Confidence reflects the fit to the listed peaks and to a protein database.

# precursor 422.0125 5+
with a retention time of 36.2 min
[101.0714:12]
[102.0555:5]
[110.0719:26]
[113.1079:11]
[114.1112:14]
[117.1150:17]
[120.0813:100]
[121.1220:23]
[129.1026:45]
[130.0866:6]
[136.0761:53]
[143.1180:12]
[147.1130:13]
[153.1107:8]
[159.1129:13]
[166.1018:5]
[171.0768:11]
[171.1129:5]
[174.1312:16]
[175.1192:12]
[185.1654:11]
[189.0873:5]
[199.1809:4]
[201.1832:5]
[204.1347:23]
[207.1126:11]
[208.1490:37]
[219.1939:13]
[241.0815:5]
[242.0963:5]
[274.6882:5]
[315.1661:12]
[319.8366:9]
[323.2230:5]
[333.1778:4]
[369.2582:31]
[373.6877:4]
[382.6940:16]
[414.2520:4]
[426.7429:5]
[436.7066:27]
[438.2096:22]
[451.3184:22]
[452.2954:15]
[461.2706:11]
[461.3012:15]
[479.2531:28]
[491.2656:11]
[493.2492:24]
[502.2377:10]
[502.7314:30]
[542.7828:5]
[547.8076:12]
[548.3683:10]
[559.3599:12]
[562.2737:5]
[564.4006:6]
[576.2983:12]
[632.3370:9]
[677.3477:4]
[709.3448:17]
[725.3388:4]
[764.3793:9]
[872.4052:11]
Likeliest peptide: FSVTHHYLVQESTDKEGK isolated at M+1
Estimated probability: 90%
Chemical formula: C93H141N25O31
Backbone bonds with an ion: 11 of 17
Source protein: Rab3 GTPase-activating protein catalytic subunit (RAB3GAP1, Q15042)
Protein positions: 72-89
Taxon: Homo sapiens
Explained peaks: {"120.0813": "immonium F", "136.0761": "immonium Y", "129.1026": "y1-H2O", "502.7314": "y9-NH3++", "436.7066": "b7++", "110.0719": "immonium H", "493.2492": "b8++", "204.1347": "y2", "438.2096": "y8-H2O++", "709.3448": "b6", "382.6940": "y7++", "147.1130": "y1", "576.2983": "y5", "101.0714": "immonium Q", "315.1661": "y3-H2O", "872.4052": "b7", "461.2706": "y4", "207.1126": "a2", "171.0768": "internal ST-H2O", "502.2377": "y9-H2O++", "764.3793": "y7", "130.0866": "y1-NH3", "189.0873": "internal ST", "102.0555": "immonium E", "542.7828": "b9++", "677.3477": "y6", "333.1778": "y3", "373.6877": "y7-H2O++"}

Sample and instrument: The material is from Homo sapiens. Recorded for this sample: material: kidney tissue; method: LC-MS/MS, Q Exactive HF. Peptides were generated by digestion with trypsin. Note that fragmentation was by HCD.